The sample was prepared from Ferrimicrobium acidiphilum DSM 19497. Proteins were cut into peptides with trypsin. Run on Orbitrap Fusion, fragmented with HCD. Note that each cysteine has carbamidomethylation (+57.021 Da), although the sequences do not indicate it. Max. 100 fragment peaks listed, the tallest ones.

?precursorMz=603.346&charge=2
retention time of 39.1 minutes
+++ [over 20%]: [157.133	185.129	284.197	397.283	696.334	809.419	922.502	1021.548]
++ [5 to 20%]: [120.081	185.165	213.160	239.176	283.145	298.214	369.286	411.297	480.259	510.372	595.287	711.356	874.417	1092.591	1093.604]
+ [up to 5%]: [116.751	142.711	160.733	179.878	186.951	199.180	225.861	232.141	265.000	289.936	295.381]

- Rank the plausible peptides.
  LAVLITDTFGR
Probability: 0.99

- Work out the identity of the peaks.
  y7 (809.419), y6 (696.334), y8 (922.502), b3 (284.197), b2 (185.129), a2 (157.133), b4 (397.283), y5 (595.287), internal-VL (213.160), y4 (480.259), a4 (369.286), imm. F (120.081), internal-VL-CO (185.165), b5 (510.372), y2 (232.141)

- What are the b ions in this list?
  b2, b3, b4 and b5.

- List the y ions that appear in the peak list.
  y2, y4, y5, y6, y7 and y8.